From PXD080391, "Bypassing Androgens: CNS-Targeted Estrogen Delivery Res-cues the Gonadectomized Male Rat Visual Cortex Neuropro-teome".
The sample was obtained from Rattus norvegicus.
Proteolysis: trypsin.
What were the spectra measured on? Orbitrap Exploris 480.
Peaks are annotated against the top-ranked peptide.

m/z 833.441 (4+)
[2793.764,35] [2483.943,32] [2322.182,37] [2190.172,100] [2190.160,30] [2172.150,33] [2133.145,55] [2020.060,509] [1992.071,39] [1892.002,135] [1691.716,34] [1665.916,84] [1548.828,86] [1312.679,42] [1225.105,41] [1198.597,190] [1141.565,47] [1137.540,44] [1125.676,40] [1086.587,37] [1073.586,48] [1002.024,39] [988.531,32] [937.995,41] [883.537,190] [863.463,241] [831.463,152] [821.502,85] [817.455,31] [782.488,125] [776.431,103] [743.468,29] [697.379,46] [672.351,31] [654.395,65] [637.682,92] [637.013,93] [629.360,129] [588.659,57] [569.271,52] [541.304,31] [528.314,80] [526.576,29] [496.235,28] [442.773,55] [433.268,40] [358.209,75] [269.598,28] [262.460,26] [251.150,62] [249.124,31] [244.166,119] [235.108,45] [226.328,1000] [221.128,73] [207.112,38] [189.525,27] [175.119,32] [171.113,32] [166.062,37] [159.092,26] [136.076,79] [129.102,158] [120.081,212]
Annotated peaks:
y_2 +PK	244.17
y_3 +N	358.21
y_5 +GL	528.31
y_6 +T	629.36
y_7 +F	776.43
y_8 +S	863.46
y_10 +MF	1141.57
y_11 +G	1198.60
b_5	541.30
b_6 +L	654.40
b_7 +K	782.49
b_8 +T	883.54
b_14	1548.83
b_15²⁺ +I	831.46
b_17 +TE	1892.00
b_18 +Q	2020.06
b_19 +I	2133.15
b_20 +G	2190.17
y_1-H2O	129.10
b_8-H2O²⁺	433.27
b_13-H2O²⁺	697.38
b_17-NH3²⁺	938.00
b_18-NH3²⁺	1002.02
b_20-H2O	2172.15
b_20-H2O²⁺	1086.59
a_18	1992.07
int IG	171.11
int FS-CO	207.11
int FT-CO	221.13
int FS	235.11
int FT	249.12
int HI	251.15
immonium F	120.08
immonium W	159.09
Shortlist: {"ARLEALKTPGTWSHITEQIGMFSFTGLNPK": "almost certain, 99%"}
Modifications: none; Elemental formula: C151H236N40O43S; Intensity explained: 59%; Bond coverage: 16 of 29; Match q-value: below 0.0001; Source protein: Aspartate aminotransferase, cytoplasmic (Got1, P13221); Position in protein: 340-369; Protein's organism: Rattus norvegicus